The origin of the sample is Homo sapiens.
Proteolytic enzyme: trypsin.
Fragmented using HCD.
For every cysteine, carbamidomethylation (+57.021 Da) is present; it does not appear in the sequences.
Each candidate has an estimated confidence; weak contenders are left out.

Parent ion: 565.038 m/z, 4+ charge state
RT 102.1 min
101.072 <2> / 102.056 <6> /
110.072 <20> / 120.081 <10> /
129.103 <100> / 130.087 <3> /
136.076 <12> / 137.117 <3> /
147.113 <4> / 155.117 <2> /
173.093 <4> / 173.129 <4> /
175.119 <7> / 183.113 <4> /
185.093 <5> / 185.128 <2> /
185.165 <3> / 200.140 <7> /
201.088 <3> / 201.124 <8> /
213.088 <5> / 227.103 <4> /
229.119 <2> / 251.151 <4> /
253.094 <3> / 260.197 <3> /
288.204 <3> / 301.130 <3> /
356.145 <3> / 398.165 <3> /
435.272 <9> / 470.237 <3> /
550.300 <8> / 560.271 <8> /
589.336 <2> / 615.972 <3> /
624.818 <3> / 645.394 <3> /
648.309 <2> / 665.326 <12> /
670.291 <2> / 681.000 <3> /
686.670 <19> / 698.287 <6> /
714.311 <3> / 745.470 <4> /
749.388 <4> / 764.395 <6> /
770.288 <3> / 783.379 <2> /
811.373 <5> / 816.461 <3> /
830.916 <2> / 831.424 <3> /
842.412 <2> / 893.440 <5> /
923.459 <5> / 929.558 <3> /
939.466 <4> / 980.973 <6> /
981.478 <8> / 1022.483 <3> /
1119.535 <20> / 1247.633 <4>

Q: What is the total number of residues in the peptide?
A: A total of 19 residues.

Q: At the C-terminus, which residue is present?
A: R, arginine.

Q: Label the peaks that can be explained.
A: 101.072 [imm. Q], 102.056 [imm. E], 110.072 [imm. H], 120.081 [imm. F], 136.076 [imm. Y], 175.119 [y1], 183.113 [b2-NH3], 185.093 [int PD-CO], 200.140 [b2], 201.124 [int EV-CO], 213.088 [int PD], 227.103 [int PE], 229.119 [int EV], 251.151 [int HL], 288.204 [y2], 301.130 [int YH], 356.145 [int PEE], 398.165 [int PDGQ], 435.272 [y3], 550.300 [y4], 560.271 [y9 2+], 615.972 [y15 3+], 665.326 [y5], 686.670 [y17 3+], 698.287 [int PDGQYH], 749.388 [y12 2+], 764.395 [y6], 830.916 [y13 2+], 831.424 [y13 2+ M+1], 893.440 [y7], 923.459 [y15 2+], 980.973 [y16 2+], 981.478 [y16 2+ M+1], 1022.483 [y8], 1119.535 [y9], 1247.633 [y10]

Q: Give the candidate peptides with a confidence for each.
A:
- AKPDGQYHLKPEEVDDFIR 0.99